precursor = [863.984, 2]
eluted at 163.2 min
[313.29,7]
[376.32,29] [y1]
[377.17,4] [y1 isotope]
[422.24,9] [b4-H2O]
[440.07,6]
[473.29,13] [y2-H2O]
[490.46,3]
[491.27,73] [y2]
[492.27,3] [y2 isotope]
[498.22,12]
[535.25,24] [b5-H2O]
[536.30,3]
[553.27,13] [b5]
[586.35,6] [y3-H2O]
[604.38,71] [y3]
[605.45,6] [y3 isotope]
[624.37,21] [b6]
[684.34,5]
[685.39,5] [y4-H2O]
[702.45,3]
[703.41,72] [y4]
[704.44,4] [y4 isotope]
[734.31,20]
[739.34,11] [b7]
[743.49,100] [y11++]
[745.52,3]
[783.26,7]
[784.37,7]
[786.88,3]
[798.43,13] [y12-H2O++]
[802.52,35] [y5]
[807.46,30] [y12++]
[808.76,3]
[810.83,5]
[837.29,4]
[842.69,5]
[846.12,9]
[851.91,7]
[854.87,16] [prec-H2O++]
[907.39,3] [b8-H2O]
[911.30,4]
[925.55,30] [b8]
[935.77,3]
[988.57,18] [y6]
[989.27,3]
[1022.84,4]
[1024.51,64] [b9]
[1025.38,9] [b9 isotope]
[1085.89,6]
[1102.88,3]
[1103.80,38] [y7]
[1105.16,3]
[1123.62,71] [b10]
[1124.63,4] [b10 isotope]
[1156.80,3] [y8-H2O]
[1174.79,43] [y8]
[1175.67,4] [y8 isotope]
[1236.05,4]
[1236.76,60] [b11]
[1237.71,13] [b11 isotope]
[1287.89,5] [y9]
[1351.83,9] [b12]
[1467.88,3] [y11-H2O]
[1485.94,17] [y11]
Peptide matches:
  [Acetyl]-AQPTLADWVVLDK[TMT6plex] | 0.99
Modifications: acetylation on the N-terminus and a TMT 6/10/11-plex tag on K13; Theoretical neutral mass: 1725.9504 Da; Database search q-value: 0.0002; Taxon: Paratrimastix pyriformis; Measured neutral mass: 1725.953 Da; Residues the ladder does not order: P3-T4

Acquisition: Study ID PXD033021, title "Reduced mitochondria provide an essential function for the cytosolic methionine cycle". The sample material stems from Paratrimastix pyriformis. Cleavage enzyme: trypsin. Instrument: Orbitrap Fusion, CID. Fragments were measured at unit resolution, so match them within 0.5 m/z.